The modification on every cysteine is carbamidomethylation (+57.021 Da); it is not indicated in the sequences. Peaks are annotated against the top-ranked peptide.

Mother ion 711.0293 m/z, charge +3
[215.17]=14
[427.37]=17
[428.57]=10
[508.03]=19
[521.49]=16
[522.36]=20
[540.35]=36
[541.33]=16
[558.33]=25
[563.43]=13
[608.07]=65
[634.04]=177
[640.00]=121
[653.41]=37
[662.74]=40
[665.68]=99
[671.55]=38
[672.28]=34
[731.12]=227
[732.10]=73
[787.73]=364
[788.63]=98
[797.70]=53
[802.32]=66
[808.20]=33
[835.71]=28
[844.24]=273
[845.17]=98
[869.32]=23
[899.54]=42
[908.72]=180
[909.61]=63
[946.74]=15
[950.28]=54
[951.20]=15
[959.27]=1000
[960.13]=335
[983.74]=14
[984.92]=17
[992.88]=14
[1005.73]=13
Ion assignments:
ion	m/z
y16^2	959.27
y13^2	787.73
y14^2	844.24
y12^2	731.12
y15^2	908.72
y16-H2O^3 or y16-NH3^3	634.04
y16^3	640.00
y11^2	665.68
b7	802.32
b6	671.55
b6-H2O	653.41
b5-H2O	540.35
b5	558.33
b5-H2O iso1	541.33
Possible sequences: {"TLTELIMDAEEHVKNPYK": "confident"}
Chemical formula: C94H151N23O31S; Error: -0.3 ppm; Matched intensity: 68%; Bonds covered: 6 of 17; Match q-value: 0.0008; Protein match: Nucleolar transcription factor 1 (UBTF, A0A8V1A889); Location: 58-75; Species: Gallus gallus; Measured neutral mass: 2130.066 Da; Residues the ladder does not order: T1-L2, D8-K18

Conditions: Species sampled: Gallus gallus. The digesting enzyme was trypsin. For these measurements the instrument was LTQ Orbitrap Velos. Fragment m/z values are accurate only to about 0.5.